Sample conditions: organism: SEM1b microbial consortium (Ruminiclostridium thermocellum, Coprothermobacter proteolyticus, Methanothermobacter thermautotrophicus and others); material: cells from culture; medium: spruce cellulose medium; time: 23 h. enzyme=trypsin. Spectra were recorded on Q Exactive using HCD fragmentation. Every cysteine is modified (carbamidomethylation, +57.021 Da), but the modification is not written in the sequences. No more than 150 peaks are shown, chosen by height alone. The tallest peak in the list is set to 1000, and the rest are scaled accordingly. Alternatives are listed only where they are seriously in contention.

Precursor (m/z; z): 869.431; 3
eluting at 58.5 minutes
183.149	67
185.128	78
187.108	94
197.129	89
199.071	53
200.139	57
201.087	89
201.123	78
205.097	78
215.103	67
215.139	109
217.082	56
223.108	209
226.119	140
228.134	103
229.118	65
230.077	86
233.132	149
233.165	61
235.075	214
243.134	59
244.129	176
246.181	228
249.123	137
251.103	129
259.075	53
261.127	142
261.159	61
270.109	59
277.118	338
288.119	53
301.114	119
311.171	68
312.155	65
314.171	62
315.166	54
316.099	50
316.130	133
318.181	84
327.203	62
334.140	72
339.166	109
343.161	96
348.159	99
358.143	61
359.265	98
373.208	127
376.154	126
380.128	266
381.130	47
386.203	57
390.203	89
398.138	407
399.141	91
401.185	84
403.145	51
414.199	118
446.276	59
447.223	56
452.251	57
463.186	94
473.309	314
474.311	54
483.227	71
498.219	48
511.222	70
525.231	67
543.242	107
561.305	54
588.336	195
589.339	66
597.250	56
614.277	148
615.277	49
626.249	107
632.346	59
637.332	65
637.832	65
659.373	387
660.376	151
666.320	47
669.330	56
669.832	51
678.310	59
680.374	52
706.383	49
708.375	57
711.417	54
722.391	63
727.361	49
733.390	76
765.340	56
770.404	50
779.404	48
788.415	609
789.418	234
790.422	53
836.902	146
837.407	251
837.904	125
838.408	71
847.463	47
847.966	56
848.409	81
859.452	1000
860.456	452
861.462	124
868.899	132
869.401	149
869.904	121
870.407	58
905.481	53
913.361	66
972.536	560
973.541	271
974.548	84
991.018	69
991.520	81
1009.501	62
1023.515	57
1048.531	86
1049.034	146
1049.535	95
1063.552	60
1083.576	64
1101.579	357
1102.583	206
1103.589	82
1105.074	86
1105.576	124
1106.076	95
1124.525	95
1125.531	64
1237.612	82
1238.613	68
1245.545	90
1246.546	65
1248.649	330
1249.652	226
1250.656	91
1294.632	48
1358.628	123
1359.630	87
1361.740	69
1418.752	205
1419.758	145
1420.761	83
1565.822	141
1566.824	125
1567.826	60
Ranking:
1) YSM[Oxidation]LDTADKFGLFELAEADNLVK - confident
Modified residues: oxidation on M3 | Chemical formula: C117H180N26O39S | Calculated monoisotopic mass: 2605.2622 Da | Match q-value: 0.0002 | Measured neutral mass: 2605.271 Da | Residues the ladder does not order: Y1-S2, T6-D8, V22-K23
Identified fragments:
  185.128 internal-LA
  199.071 internal-DT-H2O
  200.139 internal-NL-CO
  201.087 internal-AE
  201.123 internal-LD-CO
  205.097 internal-FG
  215.139 internal-EL-CO
  217.082 internal-DT
  223.108 a2
  228.134 internal-NL
  229.118 internal-LD
  230.077 internal-DN
  233.132 internal-M[Oxidation]L-CO
  233.165 internal-LF-CO
  235.075 internal-SM[Oxidation]
  243.134 internal-EL
  244.129 internal-DK
  246.181 y2
  249.123 internal-FE-CO
  251.103 b2
  261.127 internal-M[Oxidation]L
  261.159 internal-LF
  270.109 internal-DTA-H2O
  277.118 internal-FE
  288.119 internal-DTA
  301.114 internal-ADN
  314.171 internal-ELA
  315.166 internal-ADK
  318.181 internal-FGL
  327.203 internal-NLV
  334.140 b3-CH4SO
  343.161 internal-DNL
  348.159 internal-SM[Oxidation]L
  359.265 y3
  376.154 internal-M[Oxidation]LD
  380.128 b3-H2O
  381.130 b3-H2O iso1
  390.203 internal-LFE
  398.138 b3
  399.141 b3 iso1
  403.145 internal-DTAD
  414.199 internal-ADNL
  446.276 internal-KFGL
  447.223 b4-CH4SO
  463.186 internal-SM[Oxidation]LD
  473.309 y4
  474.311 y4 iso1
  483.227 a4
  511.222 b4
  588.336 y5
  589.339 y5 iso1
  614.277 b11-H2O²⁺
  626.249 b5
  659.373 y6
  660.376 y6 iso1
  770.404 y7-H2O
  788.415 y7
  789.418 y7 iso1
  790.422 y7 iso2
  847.463 y15²⁺
  847.966 y15²⁺ iso1
  859.452 y8
  860.456 y8 iso1
  861.462 y8 iso2
  913.361 b8
  972.536 y9
  973.541 y9 iso1
  974.548 y9 iso2
  991.018 y18²⁺
  991.520 y18²⁺ iso1
  1048.531 y19²⁺
  1049.034 y19²⁺ iso1
  1049.535 y19²⁺ iso2
  1083.576 y10-H2O
  1101.579 y10
  1102.583 y10 iso1
  1103.589 y10 iso2
  1105.074 y20²⁺
  1105.576 y20²⁺ iso1
  1106.076 y20²⁺ iso2
  1124.525 b10-CH4SO
  1125.531 b10-CH4SO iso1
  1245.545 b11
  1246.546 b11 iso1
  1248.649 y11
  1249.652 y11 iso1
  1250.656 y11 iso2
  1294.632 b12-CH4SO
  1358.628 b12
  1359.630 b12 iso1
  1361.740 y12
  1418.752 y13
  1419.758 y13 iso1
  1420.761 y13 iso2
  1565.822 y14
  1566.824 y14 iso1
  1567.826 y14 iso2